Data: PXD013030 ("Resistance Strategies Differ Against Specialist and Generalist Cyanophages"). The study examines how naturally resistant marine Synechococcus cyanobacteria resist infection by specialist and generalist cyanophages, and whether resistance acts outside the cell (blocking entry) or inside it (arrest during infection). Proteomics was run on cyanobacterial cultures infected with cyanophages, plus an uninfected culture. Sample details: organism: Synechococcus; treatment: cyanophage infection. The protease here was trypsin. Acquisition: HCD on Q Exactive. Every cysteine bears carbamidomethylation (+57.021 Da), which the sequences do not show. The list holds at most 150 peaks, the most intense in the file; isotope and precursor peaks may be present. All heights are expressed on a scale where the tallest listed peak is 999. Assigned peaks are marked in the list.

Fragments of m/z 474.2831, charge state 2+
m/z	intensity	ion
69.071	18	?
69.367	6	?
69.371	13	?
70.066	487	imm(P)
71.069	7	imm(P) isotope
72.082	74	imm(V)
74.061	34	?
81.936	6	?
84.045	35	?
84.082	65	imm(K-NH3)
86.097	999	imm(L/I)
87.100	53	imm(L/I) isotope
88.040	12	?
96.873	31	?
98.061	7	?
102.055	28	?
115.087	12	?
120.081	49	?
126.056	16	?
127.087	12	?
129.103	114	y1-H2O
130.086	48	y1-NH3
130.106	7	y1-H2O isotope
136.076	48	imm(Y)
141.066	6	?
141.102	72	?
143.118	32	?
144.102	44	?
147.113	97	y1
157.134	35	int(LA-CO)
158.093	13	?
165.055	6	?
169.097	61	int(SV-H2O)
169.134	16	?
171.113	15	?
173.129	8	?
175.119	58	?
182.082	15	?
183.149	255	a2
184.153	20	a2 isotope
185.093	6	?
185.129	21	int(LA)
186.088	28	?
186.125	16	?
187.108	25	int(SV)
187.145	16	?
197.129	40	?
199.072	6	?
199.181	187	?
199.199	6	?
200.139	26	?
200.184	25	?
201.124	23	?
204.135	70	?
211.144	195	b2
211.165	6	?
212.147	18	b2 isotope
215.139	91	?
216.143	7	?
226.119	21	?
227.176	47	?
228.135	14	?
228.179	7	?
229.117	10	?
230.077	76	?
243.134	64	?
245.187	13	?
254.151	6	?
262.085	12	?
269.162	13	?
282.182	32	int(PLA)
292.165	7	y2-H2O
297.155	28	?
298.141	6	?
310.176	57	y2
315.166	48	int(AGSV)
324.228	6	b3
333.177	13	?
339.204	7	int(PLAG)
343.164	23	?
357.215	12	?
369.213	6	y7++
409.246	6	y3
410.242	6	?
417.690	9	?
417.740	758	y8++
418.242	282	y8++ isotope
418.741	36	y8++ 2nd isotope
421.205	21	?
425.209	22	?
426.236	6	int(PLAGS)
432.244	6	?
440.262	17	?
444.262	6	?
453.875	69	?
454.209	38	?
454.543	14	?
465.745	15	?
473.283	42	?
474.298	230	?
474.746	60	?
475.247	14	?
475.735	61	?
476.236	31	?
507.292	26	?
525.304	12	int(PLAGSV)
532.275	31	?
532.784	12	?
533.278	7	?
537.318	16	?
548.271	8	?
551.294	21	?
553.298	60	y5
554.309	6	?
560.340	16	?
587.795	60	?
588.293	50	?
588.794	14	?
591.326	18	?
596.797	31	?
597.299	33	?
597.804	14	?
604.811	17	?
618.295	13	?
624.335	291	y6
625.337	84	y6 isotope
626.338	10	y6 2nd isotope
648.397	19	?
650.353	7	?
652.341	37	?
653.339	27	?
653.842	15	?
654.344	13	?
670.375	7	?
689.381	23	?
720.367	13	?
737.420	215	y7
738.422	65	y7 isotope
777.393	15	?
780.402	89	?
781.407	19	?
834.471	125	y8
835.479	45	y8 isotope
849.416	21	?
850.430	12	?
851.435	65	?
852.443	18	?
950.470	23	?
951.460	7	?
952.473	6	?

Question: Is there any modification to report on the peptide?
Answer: No reportable modification.

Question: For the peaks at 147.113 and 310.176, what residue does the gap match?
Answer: gap=163.063; residue=tyrosine (Y); residue mass=163.063

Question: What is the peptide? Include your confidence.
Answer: IPLAGSVYK - confident
Further peaks fit a co-eluting peptide: LLELTCEKVEGK (3+, m/z 473.59): y2 204.135, b2 227.176, y3 333.177, y4 432.244, y5 560.340, y6 689.381, y7 849.416